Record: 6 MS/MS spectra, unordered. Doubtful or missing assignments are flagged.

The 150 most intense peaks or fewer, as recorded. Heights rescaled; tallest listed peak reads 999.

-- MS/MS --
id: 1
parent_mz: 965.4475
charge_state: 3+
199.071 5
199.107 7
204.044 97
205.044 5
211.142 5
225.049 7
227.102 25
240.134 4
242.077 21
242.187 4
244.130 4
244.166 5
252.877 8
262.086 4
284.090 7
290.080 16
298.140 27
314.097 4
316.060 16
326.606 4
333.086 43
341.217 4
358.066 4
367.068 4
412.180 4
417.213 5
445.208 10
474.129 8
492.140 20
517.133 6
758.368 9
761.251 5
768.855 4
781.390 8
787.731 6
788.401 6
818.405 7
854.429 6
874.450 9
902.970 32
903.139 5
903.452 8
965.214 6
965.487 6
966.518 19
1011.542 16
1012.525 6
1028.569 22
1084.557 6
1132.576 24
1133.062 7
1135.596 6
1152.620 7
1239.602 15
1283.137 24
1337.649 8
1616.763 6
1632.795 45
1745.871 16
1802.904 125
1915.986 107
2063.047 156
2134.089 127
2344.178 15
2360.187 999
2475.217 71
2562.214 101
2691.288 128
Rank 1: (+43.01)-C(+57.02)ESDPEAFIGIAC(+57.02)EMIPLEVVC(+57.02)RR 0.40
Neutral mass: 2893.321 Da
Fragment assignments:
y20: 2360.19
y17: 2063.05
y23: 2691.29
y18: 2134.09
y15: 1802.90
y16: 1915.99
b1: 204.04
y21: 2475.22
y13: 1632.80
b2: 333.09
int(PEA): 298.14
int(PE): 227.10
y8: 1028.57
y8-NH3: 1011.54
y14: 1745.87
int(C(+57.02)E): 290.08
int(PEAF): 445.21
y12^2: 781.39
int(PE-CO): 199.11
b4-H2O: 517.13
int(IP): 211.14
int(C(+57.02)E-CO): 262.09

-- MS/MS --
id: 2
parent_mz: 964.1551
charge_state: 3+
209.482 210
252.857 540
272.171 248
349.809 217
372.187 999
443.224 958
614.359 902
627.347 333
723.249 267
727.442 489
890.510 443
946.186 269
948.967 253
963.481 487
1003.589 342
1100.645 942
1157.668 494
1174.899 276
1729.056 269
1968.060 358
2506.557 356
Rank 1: (+43.01)-ASIGALALQEMTC(+57.02)GTDAGPLYIIQTPR 0.40
Neutral mass: 2889.443 Da
Fragment assignments:
b4: 372.19
b5: 443.22
y9: 1100.65
y5: 614.36
y10: 1157.67
y6: 727.44
y7: 890.51
y8: 1003.59
b7: 627.35
y2: 272.17

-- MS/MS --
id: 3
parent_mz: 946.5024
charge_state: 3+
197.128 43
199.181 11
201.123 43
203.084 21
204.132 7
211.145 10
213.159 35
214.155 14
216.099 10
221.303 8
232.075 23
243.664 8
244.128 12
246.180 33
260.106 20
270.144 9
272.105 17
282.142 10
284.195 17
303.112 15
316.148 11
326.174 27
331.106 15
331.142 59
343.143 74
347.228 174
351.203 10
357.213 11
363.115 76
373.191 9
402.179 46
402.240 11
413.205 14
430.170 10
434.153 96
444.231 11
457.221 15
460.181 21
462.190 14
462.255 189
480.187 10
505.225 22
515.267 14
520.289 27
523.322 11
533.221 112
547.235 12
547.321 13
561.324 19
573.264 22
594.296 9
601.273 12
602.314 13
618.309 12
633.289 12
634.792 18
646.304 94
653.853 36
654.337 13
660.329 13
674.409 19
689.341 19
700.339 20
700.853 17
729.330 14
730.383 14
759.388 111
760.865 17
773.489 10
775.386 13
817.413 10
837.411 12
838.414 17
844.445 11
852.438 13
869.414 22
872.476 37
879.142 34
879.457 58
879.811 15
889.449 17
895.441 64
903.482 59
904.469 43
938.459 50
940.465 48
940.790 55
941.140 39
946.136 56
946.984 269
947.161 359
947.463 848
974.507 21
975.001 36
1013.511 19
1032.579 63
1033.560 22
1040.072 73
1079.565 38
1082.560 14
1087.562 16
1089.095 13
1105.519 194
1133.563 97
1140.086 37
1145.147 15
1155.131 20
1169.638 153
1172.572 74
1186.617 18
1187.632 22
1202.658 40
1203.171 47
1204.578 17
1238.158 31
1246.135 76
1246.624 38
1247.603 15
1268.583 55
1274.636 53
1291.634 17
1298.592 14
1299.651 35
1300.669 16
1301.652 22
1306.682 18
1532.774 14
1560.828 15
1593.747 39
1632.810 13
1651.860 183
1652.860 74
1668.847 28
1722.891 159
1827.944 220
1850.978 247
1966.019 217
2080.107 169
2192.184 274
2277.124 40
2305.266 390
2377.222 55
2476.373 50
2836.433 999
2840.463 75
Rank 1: MAC(+57.02)AVLLLDKAPTFHHMQVLVN(+0.98)TVK 0.99
Neutral mass: 2836.485 Da
Order not fixed by the main ion series: M1-A2, P12-F14, M17-V19, V24-K25
Fragment assignments:
y20: 2305.27
y19: 2192.18
y16: 1850.98
y17: 1966.02
y4: 462.26
y14: 1651.86
y3: 347.23
y15: 1722.89
y10: 1169.64
b5: 533.22
b7: 759.39
b4: 434.15
b6: 646.30
b22^2: 1246.14
b3: 363.12
y14 isotope: 1652.86
y9: 1032.58
int(C(+57.02)AV): 331.14
int(AC(+57.02)AV): 402.18
int(TV): 201.12
y21^2: 1202.66
b8: 872.48
y17-NH3^2: 975.00
y11^2: 653.85
int(VL): 213.16
y23^3: 879.14
y2: 246.18
b15: 1668.85
int(AC(+57.02)): 232.08
a5: 505.23
y17-H2O^2: 974.51
b2: 203.08
int(MQ): 260.11
y5: 561.32
y6: 674.41
b11: 1186.62
y11: 1306.68
int(AVL): 284.20
int(AC(+57.02)A): 303.11
int(DK): 244.13
a6: 618.31
int(VN(+0.98)T): 316.15
int(LDK): 357.21
int(APT): 270.14

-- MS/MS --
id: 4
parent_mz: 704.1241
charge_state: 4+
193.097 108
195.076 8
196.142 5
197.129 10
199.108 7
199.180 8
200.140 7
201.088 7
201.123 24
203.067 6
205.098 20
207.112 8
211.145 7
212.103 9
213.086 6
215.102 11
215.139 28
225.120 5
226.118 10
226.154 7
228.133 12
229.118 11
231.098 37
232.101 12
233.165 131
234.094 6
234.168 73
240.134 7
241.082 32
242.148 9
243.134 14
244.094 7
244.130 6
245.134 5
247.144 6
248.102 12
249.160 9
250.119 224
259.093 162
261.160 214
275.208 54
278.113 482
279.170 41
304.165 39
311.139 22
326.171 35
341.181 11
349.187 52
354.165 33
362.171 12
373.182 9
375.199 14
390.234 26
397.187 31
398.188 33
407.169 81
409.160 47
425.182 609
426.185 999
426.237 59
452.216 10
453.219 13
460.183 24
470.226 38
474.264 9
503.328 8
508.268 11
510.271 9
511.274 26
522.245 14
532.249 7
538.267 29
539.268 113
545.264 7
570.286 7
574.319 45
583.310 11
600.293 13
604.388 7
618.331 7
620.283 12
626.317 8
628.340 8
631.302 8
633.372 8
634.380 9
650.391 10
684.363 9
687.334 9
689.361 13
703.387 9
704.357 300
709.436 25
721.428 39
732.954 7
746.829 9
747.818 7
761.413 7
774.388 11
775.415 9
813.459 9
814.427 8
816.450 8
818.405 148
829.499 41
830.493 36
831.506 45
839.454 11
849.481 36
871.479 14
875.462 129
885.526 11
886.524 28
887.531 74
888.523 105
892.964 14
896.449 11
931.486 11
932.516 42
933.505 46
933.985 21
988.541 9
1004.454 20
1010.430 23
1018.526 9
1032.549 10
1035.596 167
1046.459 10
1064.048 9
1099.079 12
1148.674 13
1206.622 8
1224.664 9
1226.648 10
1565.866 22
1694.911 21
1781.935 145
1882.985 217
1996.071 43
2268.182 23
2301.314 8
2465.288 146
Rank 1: (+57.02)-YKPTAAEITSENVKEFVQAFLDKK 0.50 or YK(+57.02)PTAAEITSENVKEFVQAFLDKK 0.25
Neutral mass: 2812.467 Da
Fragment assignments, taking the likeliest candidate:
y16: 1882.99
b7: 818.41
y22: 2465.29
y15: 1781.94
a1: 193.10
y2: 275.21
b2: 349.19
y17: 1996.07
y6: 721.43
y7: 849.48
y3: 390.23
y13: 1565.87
y14: 1694.91
b6: 689.36
b8: 931.49
y5: 650.39
y10: 1224.66
y16^3: 628.34

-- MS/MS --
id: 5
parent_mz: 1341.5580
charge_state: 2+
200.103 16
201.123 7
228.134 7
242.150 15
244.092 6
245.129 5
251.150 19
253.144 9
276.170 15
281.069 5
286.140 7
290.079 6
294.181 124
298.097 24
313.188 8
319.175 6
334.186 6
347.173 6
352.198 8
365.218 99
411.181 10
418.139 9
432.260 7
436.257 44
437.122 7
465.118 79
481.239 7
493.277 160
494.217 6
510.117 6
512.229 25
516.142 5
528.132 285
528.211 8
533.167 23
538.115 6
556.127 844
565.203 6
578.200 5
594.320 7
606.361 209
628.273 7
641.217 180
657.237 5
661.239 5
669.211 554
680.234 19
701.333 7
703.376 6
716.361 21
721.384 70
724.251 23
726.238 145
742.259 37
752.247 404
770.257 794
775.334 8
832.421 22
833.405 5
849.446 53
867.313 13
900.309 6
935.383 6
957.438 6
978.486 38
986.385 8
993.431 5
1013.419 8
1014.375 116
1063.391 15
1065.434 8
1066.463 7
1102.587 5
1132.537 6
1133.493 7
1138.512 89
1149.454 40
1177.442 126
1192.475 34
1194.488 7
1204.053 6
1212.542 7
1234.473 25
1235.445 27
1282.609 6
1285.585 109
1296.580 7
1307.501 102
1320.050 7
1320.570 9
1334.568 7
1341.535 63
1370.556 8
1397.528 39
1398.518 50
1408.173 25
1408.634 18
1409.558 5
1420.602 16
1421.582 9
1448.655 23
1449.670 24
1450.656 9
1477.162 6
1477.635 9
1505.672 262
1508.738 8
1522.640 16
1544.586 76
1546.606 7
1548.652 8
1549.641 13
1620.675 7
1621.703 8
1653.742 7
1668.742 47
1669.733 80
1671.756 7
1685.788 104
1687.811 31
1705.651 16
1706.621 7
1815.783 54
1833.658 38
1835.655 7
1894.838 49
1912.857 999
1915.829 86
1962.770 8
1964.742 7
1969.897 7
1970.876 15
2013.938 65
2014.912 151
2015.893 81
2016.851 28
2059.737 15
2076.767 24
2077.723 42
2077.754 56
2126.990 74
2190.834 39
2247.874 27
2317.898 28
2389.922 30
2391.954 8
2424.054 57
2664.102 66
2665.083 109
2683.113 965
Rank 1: C(+39.99)DC(+57.02)HLTPFYGYFC(+57.02)EQDLGAAFK 0.70
Neutral mass: 2681.101 Da
Fragment assignments:
y16: 1912.86
b4: 556.13
b6: 770.26
b5: 669.21
b6-H2O: 752.25
a4: 528.13
y13: 1505.67
y6: 606.36
a5: 641.22
y5: 493.28
b9: 1177.44
y2: 294.18
b8: 1014.38
y11: 1285.59
y3: 365.22
y10: 1138.51
y14 isotope: 1669.73
b12: 1544.59
y18: 2126.99
y7: 721.38
y20: 2424.05
b16 isotope: 2077.75
y15: 1815.78
y8: 849.45
y16-H2O: 1894.84
y14: 1668.74
y4: 436.26
a9: 1149.45
b11: 1397.53
b14: 1833.66
y9: 978.49
a6: 742.26
b19: 2317.90
b10: 1234.47
int(C(+57.02)HLT): 512.23
y12 isotope: 1449.67
int(C(+57.02)H): 298.10
b16: 2076.77
y12: 1448.66
int(C(+57.02)EQD): 533.17
y8-NH3: 832.42
int(HL): 251.15
int(GAA): 200.10
int(LGA): 242.15
y2-H2O: 276.17
b16-NH3: 2059.74
b7: 867.31
int(C(+57.02)HL): 411.18
int(C(+57.02)EQ): 418.14
int(HLT): 352.20
int(LGAA): 313.19
a8: 986.39
y20^2: 1212.54
int(DLG): 286.14
int(PFYGY): 628.27
int(HLT-H2O): 334.19
int(GAAF): 347.17
int(C(+57.02)E): 290.08
y19^2: 1132.54
b4-H2O: 538.12
int(QD): 244.09
y7-H2O: 703.38
int(PF): 245.13

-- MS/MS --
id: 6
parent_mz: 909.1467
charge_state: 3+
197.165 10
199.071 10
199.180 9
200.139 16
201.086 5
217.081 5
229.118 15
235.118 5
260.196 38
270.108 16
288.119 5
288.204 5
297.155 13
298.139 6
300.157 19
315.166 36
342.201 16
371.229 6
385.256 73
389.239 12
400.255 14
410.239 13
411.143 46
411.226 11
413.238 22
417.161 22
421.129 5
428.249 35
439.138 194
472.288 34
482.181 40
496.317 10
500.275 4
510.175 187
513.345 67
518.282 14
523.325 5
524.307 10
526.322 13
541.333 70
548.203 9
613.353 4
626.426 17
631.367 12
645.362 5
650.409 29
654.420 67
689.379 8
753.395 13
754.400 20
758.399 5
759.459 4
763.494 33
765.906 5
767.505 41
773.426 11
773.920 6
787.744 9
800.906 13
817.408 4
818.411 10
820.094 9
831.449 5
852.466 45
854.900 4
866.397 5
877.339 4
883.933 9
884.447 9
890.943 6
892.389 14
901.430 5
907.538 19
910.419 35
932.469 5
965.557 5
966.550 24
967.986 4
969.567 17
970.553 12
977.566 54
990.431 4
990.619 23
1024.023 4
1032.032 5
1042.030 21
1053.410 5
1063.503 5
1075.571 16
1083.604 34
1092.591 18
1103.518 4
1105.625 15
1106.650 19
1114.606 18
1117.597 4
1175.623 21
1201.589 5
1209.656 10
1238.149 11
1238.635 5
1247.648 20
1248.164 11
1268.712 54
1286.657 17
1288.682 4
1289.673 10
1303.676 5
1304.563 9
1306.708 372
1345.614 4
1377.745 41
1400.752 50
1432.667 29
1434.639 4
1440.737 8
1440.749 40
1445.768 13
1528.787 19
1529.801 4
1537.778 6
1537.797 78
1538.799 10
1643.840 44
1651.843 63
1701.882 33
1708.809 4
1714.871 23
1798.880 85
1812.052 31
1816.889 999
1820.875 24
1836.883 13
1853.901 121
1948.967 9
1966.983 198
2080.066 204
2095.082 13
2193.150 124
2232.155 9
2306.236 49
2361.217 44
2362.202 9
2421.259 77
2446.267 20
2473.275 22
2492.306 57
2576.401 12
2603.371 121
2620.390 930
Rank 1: KADLLIISDNPH(+57.02)QMDAFKLEEIK 0.20 or KADLLIISDNPHQM(+57.02)DAFKLEEIK 0.20
Neutral mass: 2724.418 Da
Fragment assignments, taking the likeliest candidate:
b17: 1966.98
y15-H2O: 1853.90
b5: 541.33
b6: 654.42
y8: 977.57
b7: 767.51
y2: 260.20
b3: 315.17
b4: 428.25
b10: 1083.60
y9: 1092.59
a6: 626.43
b9: 969.57
b2: 200.14
y9-NH3: 1075.57
y4: 518.28
a4: 400.26
b3-H2O: 297.16
b18: 2095.08
b4-H2O: 410.24
y3: 389.24
y5: 631.37
b4-NH3: 411.23
b5-NH3: 524.31
b17-H2O: 1948.97
b3-NH3: 298.14
y3-H2O: 371.23
b5-H2O: 523.33
y5-H2O: 613.35
y6: 759.46
b14^2: 817.41
y4-H2O: 500.28

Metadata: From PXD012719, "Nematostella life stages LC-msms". Taxon: Nematostella vectensis. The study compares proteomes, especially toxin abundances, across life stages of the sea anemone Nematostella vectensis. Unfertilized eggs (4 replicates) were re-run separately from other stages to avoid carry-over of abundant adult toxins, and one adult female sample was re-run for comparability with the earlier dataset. Digestion of the proteins employed trypsin. The instrument was Q Exactive. Where isotope peaks gave a fragment's charge, it was converted to its singly charged m/z.